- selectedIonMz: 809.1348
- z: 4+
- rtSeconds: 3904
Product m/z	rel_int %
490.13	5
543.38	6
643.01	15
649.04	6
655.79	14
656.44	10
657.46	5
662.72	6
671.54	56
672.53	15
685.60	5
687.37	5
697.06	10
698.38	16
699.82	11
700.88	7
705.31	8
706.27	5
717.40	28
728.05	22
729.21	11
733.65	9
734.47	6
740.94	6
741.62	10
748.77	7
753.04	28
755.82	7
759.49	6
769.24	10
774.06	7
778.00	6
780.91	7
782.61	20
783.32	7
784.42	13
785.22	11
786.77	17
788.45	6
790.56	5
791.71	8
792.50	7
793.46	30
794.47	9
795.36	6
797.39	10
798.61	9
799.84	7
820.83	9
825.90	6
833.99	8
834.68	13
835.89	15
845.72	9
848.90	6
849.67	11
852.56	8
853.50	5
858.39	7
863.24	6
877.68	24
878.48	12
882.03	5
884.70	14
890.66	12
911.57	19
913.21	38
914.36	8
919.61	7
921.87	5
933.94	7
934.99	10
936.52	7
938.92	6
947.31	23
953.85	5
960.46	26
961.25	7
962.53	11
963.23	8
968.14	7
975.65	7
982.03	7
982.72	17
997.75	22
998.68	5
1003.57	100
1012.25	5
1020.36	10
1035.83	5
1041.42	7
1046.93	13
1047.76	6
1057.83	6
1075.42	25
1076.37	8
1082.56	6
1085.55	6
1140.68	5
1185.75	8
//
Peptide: AHTPTPGIYM(ox)GRPTHSGGGGGGGGGGGGGGGGGGRRR 90%
Monoisotopic mass: 3232.5154 Da
Matched intensity: 14%
Backbone bonds with an ion: 3 of 36
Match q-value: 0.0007
Taxon: Mus musculus
Neutral mass: 3232.510 Da
Identified fragments:
671.54 → y18^2
1085.55 → b10
1003.57 → b21^2

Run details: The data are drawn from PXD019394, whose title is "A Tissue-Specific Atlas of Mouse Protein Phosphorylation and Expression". Biological source: Mus musculus. Conditions of this sample: run type: fraction series; material: brain; extract: whole proteome, in-gel tryptic digest; fraction: 3. Cleaved with trypsin. MS instrument: LTQ Orbitrap | fragmentation: CID. Low-resolution MS/MS; allow 0.5 m/z on fragment masses.